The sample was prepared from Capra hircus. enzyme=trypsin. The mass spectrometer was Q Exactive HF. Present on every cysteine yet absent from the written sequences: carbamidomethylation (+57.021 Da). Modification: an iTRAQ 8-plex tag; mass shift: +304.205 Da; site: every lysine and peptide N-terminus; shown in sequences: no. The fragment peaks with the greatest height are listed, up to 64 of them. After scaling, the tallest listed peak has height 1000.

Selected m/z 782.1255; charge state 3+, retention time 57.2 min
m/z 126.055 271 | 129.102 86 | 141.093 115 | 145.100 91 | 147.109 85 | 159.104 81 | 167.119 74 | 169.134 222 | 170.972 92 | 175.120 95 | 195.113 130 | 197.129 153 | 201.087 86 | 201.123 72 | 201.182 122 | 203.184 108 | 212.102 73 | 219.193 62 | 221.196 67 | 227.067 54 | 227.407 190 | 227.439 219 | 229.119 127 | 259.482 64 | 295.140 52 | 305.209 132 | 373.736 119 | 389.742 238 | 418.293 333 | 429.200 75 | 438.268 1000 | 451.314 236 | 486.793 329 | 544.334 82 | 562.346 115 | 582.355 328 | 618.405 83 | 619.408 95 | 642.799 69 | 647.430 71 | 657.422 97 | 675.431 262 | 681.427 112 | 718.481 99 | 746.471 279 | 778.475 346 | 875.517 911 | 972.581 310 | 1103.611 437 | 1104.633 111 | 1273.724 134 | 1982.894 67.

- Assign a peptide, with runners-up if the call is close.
  LGSIAEIDLGVPPPVMK
ID confidence: 99%
Alternatives: none found

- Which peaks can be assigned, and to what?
  167.119 internal PP-28; 169.134 internal VP-28; 195.113 internal PP; 197.129 internal VP; 201.087 internal AE; 201.123 internal SI; 229.119 internal ID; 305.209 whole tag; 389.742 y4(2+); 418.293 b1; 438.268 y5(2+); 451.314 y1; 486.793 y6(2+); 544.334 b3-18; 562.346 b3; 582.355 y2; 657.422 b4-18; 675.431 b4; 681.427 y3; 746.471 b5; 778.475 y4; 875.517 b6; 972.581 y6; 1103.611 b8; 1273.724 b10

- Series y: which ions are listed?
  y1, y2, y3, y4, y5 and y6.

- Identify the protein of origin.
  Serrate RNA effector molecule homolog (SRRT, A0A452E486), residues 134 to 150; it is shared, with other genes numbering 3.